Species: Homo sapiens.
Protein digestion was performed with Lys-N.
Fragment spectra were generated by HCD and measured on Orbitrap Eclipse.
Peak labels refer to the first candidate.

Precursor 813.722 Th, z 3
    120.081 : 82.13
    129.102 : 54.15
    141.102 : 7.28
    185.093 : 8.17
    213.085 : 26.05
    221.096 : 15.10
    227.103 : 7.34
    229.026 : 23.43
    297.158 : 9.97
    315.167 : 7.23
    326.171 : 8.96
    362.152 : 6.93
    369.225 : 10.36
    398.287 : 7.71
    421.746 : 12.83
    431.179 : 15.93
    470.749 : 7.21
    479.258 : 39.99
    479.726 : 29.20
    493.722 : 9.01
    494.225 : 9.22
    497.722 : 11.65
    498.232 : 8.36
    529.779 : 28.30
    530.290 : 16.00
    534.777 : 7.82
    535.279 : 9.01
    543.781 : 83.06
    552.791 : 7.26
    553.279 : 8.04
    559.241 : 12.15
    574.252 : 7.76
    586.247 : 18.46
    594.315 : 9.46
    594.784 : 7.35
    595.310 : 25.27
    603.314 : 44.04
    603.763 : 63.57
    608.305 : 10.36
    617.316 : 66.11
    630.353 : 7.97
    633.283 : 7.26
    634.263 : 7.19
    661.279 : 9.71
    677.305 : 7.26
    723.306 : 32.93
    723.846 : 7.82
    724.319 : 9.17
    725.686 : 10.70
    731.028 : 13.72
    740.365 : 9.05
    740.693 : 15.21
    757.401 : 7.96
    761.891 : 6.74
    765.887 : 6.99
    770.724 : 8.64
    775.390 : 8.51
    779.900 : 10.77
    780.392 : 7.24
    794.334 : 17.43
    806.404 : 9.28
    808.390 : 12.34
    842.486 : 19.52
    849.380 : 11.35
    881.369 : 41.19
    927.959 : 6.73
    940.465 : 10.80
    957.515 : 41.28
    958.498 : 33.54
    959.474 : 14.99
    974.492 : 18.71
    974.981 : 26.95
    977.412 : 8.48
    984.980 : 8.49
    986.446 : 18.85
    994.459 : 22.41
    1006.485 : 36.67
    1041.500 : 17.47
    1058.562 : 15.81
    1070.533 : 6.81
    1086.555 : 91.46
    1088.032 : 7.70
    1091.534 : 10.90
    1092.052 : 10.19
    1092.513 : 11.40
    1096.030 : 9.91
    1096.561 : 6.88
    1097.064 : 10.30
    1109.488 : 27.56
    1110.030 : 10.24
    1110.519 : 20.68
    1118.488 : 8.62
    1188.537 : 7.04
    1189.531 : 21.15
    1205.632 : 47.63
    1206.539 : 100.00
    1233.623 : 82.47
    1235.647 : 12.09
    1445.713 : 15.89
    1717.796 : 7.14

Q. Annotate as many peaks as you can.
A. y2 +MA 221.096, y5 +NNH 586.247, y6 +H 723.306, y6^2+ 362.152, y7 +A 794.334, y8 +S 881.369, y9 +L 994.459, y9^2+ 497.722, y10 +D 1109.488, y11 +P 1206.539, y11^2+ 603.763, y12^2+ +F 677.305, b3 +KLR 398.287, b7 842.486, b7^2+ 421.746, b8 +D 957.515, b8^2+ 479.258, b9 +E 1086.555, b9^2+ 543.781, b10 +F 1233.623, b10^2+ 617.316, b12 +PD 1445.713, b13^2+ +L 779.900, b18^2+ 1041.500, b19^2+ +H 1110.030, y9-NH3 977.412, y11-H2O 1188.537, b8-NH3^2+ 470.749, b9-H2O^2+ 534.777, b9-NH3^2+ 535.279, b10-H2O^2+ 608.305, a9 1058.562, a10 1205.632, int(PD-CO) 185.093, int(PD) 213.085, int(PDL) 326.171, F immonium 120.081

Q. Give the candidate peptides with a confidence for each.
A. KLRFPAEDEFPDLSAHNNHMA
Confidence: very strong, 99%